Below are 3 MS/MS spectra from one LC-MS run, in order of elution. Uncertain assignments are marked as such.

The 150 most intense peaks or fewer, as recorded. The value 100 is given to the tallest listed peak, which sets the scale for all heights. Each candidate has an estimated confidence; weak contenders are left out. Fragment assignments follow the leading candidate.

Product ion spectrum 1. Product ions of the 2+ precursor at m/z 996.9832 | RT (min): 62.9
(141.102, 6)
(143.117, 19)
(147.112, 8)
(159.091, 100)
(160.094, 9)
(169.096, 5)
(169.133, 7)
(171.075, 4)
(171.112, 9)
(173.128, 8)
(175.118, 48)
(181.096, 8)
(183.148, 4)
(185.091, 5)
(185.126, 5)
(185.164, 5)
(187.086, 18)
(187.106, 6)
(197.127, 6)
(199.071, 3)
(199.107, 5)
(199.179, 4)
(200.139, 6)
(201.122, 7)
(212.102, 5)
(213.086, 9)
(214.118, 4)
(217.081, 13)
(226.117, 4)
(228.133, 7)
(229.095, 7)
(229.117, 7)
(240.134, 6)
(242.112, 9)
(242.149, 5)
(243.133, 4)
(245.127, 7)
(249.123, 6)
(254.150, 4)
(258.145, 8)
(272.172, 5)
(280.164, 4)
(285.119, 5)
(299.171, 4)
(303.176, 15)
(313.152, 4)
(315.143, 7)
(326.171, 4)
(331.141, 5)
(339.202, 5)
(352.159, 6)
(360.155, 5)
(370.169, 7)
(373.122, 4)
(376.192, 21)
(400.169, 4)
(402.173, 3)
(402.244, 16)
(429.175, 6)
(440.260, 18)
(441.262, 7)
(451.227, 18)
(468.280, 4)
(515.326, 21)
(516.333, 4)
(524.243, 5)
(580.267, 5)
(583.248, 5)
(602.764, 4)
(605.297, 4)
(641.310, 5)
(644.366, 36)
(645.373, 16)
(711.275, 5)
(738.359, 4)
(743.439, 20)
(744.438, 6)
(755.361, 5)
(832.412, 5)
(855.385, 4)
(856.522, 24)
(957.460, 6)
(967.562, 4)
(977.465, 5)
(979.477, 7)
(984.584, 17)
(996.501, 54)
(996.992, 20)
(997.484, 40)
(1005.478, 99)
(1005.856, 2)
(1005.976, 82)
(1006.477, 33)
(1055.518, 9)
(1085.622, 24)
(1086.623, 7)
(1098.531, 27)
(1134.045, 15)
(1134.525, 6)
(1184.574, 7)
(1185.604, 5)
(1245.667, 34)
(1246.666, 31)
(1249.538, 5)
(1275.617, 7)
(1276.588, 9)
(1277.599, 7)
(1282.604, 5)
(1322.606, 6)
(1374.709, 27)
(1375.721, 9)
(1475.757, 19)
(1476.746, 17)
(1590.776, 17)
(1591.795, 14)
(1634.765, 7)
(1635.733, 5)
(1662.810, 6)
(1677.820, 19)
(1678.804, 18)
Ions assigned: y1 +R (175.118) | y2 +Q (303.176) | y3 +V (402.244) | y4 +L (515.326) | y5 +E (644.366) | y6 +V (743.439) | y7 +L (856.522) | y8 +Q (984.584) | y9 +T (1085.622) | y10 +C[Carbamidomethyl] (1245.667) | y11 +E (1374.709) | y12 +T (1475.757) | y13 +D (1590.776) | y14 +S (1677.820) | b3 +GAW (315.143) | b4 +S (402.173) | b11 (1249.538) | y8-NH3 (967.562) | int DT-H2O (199.071) | int VQ-CO (200.139) | int VE-CO (201.122) | int DT (217.081) | int VQ (228.133) | int VE (229.117) | int QL (242.149) | int EL (243.133) | W immonium (159.091) | W immonium isotope (160.094) | y4 isotope (516.333) | y5 isotope (645.373) | y6 isotope (744.438) | y9 isotope (1086.623) | y10 isotope (1246.666) | y11 isotope (1375.721)
Best candidate: GAWSDTEC[Carbamidomethyl]TQLVELVQR via the M+1 peak (very high)
Share of listed intensity explained: 40%
Cleavages seen: 14 of 16
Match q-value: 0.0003
Source protein: Uncharacterized protein (PTTT1_LOCUS21643, A0A8J9TC87)
Neutral mass: 1991.952 Da (M+1 peak)
Order not fixed by the main ion series: G1-W3

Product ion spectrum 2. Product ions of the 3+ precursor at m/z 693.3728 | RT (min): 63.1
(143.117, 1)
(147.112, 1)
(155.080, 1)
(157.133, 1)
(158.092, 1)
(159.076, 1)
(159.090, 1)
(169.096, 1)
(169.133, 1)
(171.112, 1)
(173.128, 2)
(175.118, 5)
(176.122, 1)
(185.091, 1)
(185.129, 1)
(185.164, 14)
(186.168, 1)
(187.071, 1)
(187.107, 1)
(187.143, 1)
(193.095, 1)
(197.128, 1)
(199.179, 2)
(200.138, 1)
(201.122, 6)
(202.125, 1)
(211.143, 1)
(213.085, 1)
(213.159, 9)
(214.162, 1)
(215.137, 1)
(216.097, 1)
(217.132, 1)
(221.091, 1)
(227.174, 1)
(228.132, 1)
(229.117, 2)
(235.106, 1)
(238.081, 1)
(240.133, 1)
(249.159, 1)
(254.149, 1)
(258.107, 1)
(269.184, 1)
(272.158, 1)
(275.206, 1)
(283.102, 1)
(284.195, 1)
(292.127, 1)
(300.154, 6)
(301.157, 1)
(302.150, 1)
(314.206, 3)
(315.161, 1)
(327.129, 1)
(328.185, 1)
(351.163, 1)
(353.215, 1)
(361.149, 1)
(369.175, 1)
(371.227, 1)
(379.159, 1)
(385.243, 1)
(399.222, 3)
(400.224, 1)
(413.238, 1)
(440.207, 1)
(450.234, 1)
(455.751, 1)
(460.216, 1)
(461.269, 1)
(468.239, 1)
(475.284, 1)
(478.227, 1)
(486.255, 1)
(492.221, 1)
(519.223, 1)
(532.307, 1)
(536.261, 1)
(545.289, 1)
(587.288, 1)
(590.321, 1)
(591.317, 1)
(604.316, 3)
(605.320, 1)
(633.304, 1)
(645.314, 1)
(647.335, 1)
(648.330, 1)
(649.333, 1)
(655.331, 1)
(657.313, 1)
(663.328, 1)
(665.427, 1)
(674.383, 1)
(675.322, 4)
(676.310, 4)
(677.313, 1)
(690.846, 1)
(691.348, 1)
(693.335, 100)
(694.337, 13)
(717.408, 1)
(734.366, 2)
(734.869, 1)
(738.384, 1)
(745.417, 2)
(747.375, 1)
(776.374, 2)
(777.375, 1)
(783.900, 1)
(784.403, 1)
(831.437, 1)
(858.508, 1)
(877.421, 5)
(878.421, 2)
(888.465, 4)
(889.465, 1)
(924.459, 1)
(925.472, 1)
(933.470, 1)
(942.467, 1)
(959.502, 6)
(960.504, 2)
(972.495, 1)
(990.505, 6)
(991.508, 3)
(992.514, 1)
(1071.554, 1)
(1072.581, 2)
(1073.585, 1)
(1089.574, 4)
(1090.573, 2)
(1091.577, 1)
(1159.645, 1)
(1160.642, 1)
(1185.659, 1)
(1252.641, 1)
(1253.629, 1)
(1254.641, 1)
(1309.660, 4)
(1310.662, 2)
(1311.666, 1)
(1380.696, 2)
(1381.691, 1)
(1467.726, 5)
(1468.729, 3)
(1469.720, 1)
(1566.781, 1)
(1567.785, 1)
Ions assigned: y1 +K (147.112) | y2 +K (275.206) | y3 +E[Carbamidomethyl] (461.269) | y4 +A (532.307) | y5 +D (647.335) | y6 +E (776.374) | y7 +T (877.421) | y8 +L (990.505) | y9 +V (1089.574) | y9 2+ (545.289) | y10 +Y (1252.641) | y11 +G (1309.660) | y11 2+ (655.331) | y12 +A (1380.696) | y12 2+ (690.846) | y13 +S (1467.726) | y13 2+ (734.366) | y14 +V (1566.781) | y14 2+ (783.900) | y17 2+ +ADI (933.470) | b2 +VL (213.159) | b3 +A (284.195) | b4 +D (399.222) | y5-H2O 2+ (315.161) | y8-H2O (972.495) | y9-H2O (1071.554) | y15-H2O 2+ (831.437) | a2 (185.164) | a4 (371.227) | int LA-CO (157.133) | int SA (159.076) | int VS-H2O (169.096) | int LA (185.129) | int AD (187.071) | int VS (187.107) | int LT-CO (187.143) | int GY-CO (193.095) | int LT-H2O (197.128) | int DI-CO (201.122) | int LT (215.137) | int SAG (216.097) | int GY (221.091) | int DI (229.117) | int AE[Carbamidomethyl] (258.107) | int AGY (292.127) | int LAD (300.154) | int VLT (314.206) | int DIV (328.185) | int SAGY (379.159) | int LADI (413.238) | a2 isotope (186.168) | int DI-CO isotope (202.125) | b2 isotope (214.162) | int LAD isotope (301.157) | b4 isotope (400.224) | y12 2+ isotope (691.348) | y13 2+ isotope (734.869) | y6 isotope (777.375) | y14 2+ isotope (784.403) | y7 isotope (878.421) | y8 isotope (991.508) | y8 2nd isotope (992.514) | y9 isotope (1090.573) | y9 2nd isotope (1091.577) | y11 isotope (1310.662) | y11 2nd isotope (1311.666) | y12 isotope (1381.691) | y13 isotope (1468.729) | y13 2nd isotope (1469.720) | y14 isotope (1567.785)
Best candidate: VLADIVSAGYVLTEDAE[Carbamidomethyl]KK (moderate)
Neutral mass: 2077.097 Da

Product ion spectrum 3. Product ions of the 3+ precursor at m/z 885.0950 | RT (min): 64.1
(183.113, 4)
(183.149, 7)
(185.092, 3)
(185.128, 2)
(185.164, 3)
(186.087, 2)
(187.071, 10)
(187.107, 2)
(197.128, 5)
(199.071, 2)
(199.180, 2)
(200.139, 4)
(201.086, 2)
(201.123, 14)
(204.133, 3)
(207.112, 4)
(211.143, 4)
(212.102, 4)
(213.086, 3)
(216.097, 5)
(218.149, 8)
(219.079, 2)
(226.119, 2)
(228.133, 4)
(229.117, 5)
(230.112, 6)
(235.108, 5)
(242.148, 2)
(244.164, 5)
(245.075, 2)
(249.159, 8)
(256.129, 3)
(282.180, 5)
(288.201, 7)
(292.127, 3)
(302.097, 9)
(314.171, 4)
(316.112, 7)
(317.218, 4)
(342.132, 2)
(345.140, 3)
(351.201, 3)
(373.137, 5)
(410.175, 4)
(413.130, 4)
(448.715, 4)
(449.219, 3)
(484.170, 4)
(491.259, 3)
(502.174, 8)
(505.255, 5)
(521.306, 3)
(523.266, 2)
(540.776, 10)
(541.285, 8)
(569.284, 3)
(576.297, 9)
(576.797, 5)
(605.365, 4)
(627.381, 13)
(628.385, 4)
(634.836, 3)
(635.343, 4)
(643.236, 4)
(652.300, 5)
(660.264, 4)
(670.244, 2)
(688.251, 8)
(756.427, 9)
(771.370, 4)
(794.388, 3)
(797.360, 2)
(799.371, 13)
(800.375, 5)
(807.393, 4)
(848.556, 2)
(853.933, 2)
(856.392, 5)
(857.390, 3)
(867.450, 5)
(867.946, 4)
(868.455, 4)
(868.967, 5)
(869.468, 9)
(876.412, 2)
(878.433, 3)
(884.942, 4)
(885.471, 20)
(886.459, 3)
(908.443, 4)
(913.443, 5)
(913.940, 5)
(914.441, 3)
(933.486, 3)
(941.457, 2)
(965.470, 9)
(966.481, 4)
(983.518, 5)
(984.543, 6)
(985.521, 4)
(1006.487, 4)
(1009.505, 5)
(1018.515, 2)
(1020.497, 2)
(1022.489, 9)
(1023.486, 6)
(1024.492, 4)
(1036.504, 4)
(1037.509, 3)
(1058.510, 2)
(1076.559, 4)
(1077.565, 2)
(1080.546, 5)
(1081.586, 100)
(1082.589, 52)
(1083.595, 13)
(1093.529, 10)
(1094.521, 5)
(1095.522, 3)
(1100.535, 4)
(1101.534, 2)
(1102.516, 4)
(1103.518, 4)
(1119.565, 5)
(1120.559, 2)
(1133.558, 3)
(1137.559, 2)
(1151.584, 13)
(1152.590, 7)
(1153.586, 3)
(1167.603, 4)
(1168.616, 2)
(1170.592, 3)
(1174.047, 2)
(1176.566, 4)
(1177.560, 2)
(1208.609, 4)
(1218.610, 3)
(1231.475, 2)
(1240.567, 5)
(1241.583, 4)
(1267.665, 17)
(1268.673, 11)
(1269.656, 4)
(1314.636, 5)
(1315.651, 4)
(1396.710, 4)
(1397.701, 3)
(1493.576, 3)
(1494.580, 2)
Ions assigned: y2 +AK (218.149) | y3 +V (317.218) | y5 +GF (521.306) | y6 +N (635.343) | y7 +D[Carbamidomethyl] (807.393) | y8 +A (878.433) | y9 +S (965.470) | y10 +G (1022.489) | y11 +A (1093.529) | y12 +M[Oxidation] (1240.567) | y22 3+ (794.388) | b2 +NT (216.097) | b4 +GH (410.175) | b5 +L (523.266) | b6 +E (652.300) | b7 +F (799.371) | b8 2+ +P (448.715) | b9 +L (1009.505) | b9 2+ (505.255) | b10 +A (1080.546) | b10 2+ (540.776) | b11 +A (1151.584) | b11 2+ (576.297) | b12 +Y (1314.636) | y2-H2O (200.139) | y2-NH3 (201.123) | y12-CH4SO (1176.566) | b2-NH3 (199.071) | b11-H2O (1133.558) | int PLA (282.180) | b8 2+ isotope (449.219) | b11 2+ isotope (576.797) | b7 isotope (800.375) | y9 isotope (966.481) | y10 isotope (1023.486) | y10 2nd isotope (1024.492) | b11 isotope (1152.590) | b11 2nd isotope (1153.586) | y12-CH4SO isotope (1177.560) | b12 isotope (1315.651)
Best candidate: NTGHLEFPLAAYVM[Oxidation]AGSAD[Carbamidomethyl]NGFVAK (moderate)
Neutral mass: 2652.263 Da

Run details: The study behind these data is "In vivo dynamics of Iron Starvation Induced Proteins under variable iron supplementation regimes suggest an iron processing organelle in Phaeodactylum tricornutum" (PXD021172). Sample source (organism): Phaeodactylum tricornutum. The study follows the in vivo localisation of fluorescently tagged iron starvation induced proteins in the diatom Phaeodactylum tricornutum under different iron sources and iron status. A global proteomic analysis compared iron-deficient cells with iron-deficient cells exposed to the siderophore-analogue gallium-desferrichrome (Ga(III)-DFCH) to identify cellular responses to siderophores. Experimental condition: material: cells. Proteins were cut into peptides with trypsin. The instrument used was Q Exactive Plus.